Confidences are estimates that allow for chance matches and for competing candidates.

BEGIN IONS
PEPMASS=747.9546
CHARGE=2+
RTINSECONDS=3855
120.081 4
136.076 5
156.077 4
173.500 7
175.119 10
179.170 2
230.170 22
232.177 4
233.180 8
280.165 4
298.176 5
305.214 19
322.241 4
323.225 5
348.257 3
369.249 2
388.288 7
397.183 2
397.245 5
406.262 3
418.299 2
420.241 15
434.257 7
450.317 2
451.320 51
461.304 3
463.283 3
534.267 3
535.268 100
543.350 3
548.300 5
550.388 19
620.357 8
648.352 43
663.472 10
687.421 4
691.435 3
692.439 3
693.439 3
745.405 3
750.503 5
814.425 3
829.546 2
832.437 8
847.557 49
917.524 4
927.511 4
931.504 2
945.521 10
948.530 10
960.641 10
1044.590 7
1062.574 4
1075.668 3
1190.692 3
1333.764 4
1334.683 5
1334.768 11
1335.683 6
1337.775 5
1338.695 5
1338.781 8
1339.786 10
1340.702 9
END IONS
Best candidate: [+304.2071]-DDIPSLVK[+304.2071]
Probability correct: 0.99
Also possible: none
Precursor mass error: -0.3 ppm; Bonds covered: 7 of 7; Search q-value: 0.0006; Source protein: Hydroxyacid-oxoacid transhydrogenase, mitochondrial (Adhfe1, Q4QQW3); Position in protein: 428-435; Precursor neutral mass: 1493.895 Da
Ions assigned: 451.320 = y(1), 550.388 = y(2), 663.472 = y(3), 750.503 = y(4), 847.557 = y(5), 960.641 = y(6), 1075.668 = y(7), 420.241 = b(1), 535.268 = b(2), 648.352 = b(3), 745.405 = b(4), 832.437 = b(5), 945.521 = b(6), 1044.590 = b(7), 829.546 = y(5)-H2O, 814.425 = b(5)-H2O, 927.511 = b(6)-H2O, 620.357 = a(3), 917.524 = a(6), 280.165 = internal IPS-H2O, 298.176 = internal IPS, 397.245 = internal PSLV, 305.214 = intact tag

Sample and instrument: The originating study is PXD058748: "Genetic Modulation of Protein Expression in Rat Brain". Sampled organism(s): Rattus norvegicus. Sample details: material: whole brain. Enzymatic digestion was performed using trypsin. MS2 spectra: HCD, acquired on Orbitrap Fusion.